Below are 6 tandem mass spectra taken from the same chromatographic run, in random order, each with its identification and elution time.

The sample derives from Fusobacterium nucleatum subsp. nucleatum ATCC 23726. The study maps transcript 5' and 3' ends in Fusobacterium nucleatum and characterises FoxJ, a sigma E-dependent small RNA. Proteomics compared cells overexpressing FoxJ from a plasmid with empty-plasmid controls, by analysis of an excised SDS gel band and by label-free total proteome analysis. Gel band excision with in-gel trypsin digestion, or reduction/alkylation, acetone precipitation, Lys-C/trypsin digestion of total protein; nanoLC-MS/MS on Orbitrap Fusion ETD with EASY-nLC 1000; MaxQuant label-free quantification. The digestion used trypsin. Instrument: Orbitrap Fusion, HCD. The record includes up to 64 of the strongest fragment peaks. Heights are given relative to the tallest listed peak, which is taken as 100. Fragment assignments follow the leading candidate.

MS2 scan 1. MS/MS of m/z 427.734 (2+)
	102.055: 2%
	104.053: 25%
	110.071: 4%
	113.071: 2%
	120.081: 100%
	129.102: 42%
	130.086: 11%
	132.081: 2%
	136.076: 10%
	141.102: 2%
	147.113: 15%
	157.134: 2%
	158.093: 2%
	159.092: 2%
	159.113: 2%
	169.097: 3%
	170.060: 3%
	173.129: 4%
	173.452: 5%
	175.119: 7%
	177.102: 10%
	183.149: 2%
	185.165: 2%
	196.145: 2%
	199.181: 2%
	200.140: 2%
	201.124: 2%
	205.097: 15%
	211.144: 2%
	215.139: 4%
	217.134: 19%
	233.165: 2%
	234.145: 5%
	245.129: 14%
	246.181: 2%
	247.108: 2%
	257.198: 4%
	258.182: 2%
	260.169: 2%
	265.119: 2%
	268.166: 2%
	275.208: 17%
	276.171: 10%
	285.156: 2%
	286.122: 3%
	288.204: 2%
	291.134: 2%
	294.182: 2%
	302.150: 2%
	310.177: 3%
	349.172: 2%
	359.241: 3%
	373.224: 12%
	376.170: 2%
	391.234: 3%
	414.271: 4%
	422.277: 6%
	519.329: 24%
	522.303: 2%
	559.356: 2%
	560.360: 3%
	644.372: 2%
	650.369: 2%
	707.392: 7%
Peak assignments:
y1 +K 147.11
y2 +K 275.21
y3 +F 422.28
y4 +P 519.33
y4++ 260.17
y5 +M 650.37
y6 +G 707.39
b2 +FG 205.10
y1-H2O 129.10
y1-NH3 130.09
y2-H2O 257.20
y2-NH3 258.18
a2 177.10
internal PF-CO 217.13
internal PF 245.13
internal FK 276.17
internal GMP 286.12
internal PFK 373.22
internal MPF 376.17
Imm-M 104.05
Imm-F 120.08
Likeliest peptide: FGMPFKK
Assignment confidence: 0.99
Competing matches: -
tR = 64.0 min

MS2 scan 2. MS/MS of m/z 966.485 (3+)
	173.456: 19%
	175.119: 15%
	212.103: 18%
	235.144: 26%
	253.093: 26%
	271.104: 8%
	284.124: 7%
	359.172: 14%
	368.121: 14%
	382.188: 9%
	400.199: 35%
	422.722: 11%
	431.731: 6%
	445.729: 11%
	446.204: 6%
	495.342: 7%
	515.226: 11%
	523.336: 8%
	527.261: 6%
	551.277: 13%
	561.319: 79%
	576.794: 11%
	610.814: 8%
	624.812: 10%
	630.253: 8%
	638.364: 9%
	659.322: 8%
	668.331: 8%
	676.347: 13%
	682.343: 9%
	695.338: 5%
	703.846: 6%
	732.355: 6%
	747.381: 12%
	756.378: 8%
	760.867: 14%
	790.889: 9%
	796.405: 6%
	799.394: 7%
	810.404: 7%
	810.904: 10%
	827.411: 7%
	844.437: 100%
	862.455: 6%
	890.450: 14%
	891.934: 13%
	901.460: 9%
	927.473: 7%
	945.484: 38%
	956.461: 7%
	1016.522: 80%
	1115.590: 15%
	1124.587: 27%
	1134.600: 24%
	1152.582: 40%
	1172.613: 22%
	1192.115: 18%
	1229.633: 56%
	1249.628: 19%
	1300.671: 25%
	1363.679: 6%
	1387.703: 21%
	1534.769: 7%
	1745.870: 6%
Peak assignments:
y1 +R 175.12
y5 561.32
y6 +D 676.35
y7 +A 747.38
y8 +P 844.44
y8++ 422.72
y9 +T 945.48
y10 +A 1016.52
y11 +V 1115.59
y12 +G 1172.61
y13 +G 1229.63
y14 +A 1300.67
y15 +S 1387.70
y16 +F 1534.77
y18 +PN 1745.87
y23++ 1134.60
y24++ +N(+0.98) 1192.12
b3 +YVH 400.20
b4 +D 515.23
b5 +N(+0.98) 630.25
b8 +GRL 956.46
b9++ +P 527.26
b10 +V 1152.58
b10++ 576.79
b11 +P 1249.63
b12 +N 1363.68
b12++ 682.34
b14++ +FS 799.39
b17++ +AGG 891.93
y6-NH3 659.32
y8-NH3 827.41
y9-H2O 927.47
b3-H2O 382.19
a2 235.14
a10 1124.59
internal PN 212.10
internal HD 253.09
internal PAD 284.12
internal PNF 359.17
internal HDN(+0.98) 368.12
internal PNFS 446.20
Likeliest peptide: YVHDN(+0.98)GRLPVPNFSAGGVATPADAALMR
Assignment confidence: 0.99
Competing matches: -
tR = 95.8 min

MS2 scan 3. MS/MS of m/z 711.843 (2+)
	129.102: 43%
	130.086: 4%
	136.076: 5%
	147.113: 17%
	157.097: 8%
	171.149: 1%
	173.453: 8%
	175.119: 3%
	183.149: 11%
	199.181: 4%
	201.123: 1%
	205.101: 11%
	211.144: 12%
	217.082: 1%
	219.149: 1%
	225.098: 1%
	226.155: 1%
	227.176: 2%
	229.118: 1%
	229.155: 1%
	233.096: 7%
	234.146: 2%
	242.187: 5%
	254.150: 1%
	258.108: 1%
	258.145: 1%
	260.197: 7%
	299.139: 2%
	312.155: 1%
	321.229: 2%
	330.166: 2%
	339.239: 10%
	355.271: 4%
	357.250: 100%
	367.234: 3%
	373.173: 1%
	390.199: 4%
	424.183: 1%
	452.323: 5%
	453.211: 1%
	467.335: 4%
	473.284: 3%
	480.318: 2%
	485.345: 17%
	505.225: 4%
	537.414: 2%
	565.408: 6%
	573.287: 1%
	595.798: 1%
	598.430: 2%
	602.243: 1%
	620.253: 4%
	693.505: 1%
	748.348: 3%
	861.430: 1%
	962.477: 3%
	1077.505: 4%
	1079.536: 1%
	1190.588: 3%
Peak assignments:
y1 +K 147.11
y3 +NE 390.20
y4 +N(+0.98) 505.23
y5 +D 620.25
y6 +K 748.35
y7 +I 861.43
y8 +T 962.48
y9 +D 1077.51
y10 +I 1190.59
y10++ 595.80
b2 +TM 233.10
y1-H2O 129.10
y1-NH3 130.09
y2-H2O 258.15
y3-NH3 373.17
y5-H2O 602.24
a2 205.10
Likeliest peptide: TMIDTIKDN(+0.98)NEK
Assignment confidence: 0.98
Competing matches: -
tR = 49.9 min

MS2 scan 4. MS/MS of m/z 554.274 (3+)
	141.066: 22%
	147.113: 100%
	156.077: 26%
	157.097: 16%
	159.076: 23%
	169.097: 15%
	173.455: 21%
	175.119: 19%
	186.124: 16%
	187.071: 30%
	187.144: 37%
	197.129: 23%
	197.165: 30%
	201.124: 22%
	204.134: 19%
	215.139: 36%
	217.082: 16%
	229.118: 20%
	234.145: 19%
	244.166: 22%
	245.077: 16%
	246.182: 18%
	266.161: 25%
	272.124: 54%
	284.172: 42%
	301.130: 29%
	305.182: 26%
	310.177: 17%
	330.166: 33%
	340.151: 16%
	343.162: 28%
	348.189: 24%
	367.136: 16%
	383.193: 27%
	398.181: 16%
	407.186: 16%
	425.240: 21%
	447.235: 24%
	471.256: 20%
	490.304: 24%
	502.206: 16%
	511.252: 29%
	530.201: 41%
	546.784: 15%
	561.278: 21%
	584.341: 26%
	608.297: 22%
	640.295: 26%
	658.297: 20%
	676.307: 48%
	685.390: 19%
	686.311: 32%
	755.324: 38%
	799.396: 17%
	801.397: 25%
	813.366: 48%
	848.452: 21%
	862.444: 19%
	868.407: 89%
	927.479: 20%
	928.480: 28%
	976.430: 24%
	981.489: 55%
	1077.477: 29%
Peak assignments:
y1 +K 147.11
y2 +H 284.17
y3 +Y 447.24
y4 +N 561.28
y5 +N(+0.98) 676.31
y6 +H 813.37
y6++ 407.19
y7 +Y 976.43
y8 +T 1077.48
b2 +KG 186.12
b5 +VDA 471.26
b6 +L 584.34
b7 +T 685.39
b8 +Y 848.45
y2-H2O 266.16
b2-NH3 169.10
b4-NH3 383.19
internal GVD 272.12
internal GVDA 343.16
internal HN(+0.98)N 367.14
internal YHN(+0.98)N 530.20
Likeliest peptide: KGVDALTYHN(+0.98)NYHK
Assignment confidence: 0.90
Competing matches: KGVDALTYHNN(+0.98)YHK (0.05)
Localization is not certain.
tR = 44.7 min

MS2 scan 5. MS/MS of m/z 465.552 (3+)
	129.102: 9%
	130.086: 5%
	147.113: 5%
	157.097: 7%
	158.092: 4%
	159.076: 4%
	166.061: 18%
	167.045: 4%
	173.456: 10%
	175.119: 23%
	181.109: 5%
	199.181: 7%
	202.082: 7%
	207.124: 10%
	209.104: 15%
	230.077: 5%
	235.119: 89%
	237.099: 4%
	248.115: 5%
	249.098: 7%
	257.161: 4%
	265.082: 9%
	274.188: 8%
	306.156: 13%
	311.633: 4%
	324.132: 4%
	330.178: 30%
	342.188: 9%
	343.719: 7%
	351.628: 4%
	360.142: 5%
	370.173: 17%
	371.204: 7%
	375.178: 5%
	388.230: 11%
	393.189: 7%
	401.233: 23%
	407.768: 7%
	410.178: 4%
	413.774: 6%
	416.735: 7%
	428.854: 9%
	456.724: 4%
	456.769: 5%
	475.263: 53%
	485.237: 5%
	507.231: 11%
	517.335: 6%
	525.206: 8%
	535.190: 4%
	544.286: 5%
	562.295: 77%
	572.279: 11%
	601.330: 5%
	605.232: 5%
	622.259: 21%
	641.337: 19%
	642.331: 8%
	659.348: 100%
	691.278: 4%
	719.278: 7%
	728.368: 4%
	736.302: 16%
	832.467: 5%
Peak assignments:
y1 +R 175.12
y2 +V 274.19
y3 +N 388.23
y4 +S 475.26
y5 +S 562.30
y6 +P 659.35
y6++ 330.18
b2 +PH 235.12
b3 +A 306.16
b4 +S 393.19
b5 +N 507.23
b6 +D 622.26
b6++ 311.63
b7 +N 736.30
y1-NH3 158.09
y2-NH3 257.16
y3-NH3 371.20
y5-H2O 544.29
y6-H2O 641.34
b4-H2O 375.18
b6-NH3 605.23
b7-NH3 719.28
b7-NH3++ 360.14
a2 207.12
internal AS 159.08
internal HA-CO 181.11
internal SN 202.08
internal HA 209.10
internal ND 230.08
internal HASN 410.18
internal PSSNV 485.24
Likeliest peptide: PHASNDNPSSNVR
Assignment confidence: 0.99
Competing matches: -
tR = 24.6 min

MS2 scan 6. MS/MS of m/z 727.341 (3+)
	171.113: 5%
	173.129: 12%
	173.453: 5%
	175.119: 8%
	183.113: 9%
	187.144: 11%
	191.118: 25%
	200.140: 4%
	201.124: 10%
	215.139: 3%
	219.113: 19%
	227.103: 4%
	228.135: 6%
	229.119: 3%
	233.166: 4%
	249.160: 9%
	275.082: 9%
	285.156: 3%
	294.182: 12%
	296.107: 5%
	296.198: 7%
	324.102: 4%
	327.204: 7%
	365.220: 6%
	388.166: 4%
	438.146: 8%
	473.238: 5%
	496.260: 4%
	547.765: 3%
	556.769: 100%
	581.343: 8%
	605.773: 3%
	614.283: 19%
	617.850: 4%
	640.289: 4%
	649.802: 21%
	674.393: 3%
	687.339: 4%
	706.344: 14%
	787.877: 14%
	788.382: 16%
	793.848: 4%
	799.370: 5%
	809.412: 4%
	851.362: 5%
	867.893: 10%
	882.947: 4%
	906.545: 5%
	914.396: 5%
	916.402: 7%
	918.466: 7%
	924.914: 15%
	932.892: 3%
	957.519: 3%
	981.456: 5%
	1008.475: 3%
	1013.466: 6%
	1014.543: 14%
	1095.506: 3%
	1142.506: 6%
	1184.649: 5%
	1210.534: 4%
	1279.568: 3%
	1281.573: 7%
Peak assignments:
y1 +R 175.12
y9++ 556.77
y10++ +N(+0.98) 614.28
y11++ +A 649.80
y12++ +I 706.34
y13++ +Y 787.88
y14++ +C(+57.02) 867.89
y15++ +N 924.91
y16++ +I 981.46
b2 +AF 219.11
y5-NH3 687.34
y6-NH3 788.38
y8-NH3 1008.48
y9-NH3 1095.51
y9-H2O++ 547.77
y10-NH3 1210.53
y10-NH3++ 605.77
y11-NH3 1281.57
y15-NH3++ 916.40
a2 191.12
internal IN-CO 200.14
internal IN 228.14
internal NC(+57.02) 275.08
internal C(+57.02)Y-CO 296.11
internal C(+57.02)Y 324.10
internal INC(+57.02) 388.17
internal NC(+57.02)Y 438.15
Likeliest peptide: AFINC(+57.02)YIAN(+0.98)SGYTNVC(+57.02)RR
Assignment confidence: 0.99
Competing matches: -
tR = 78.7 min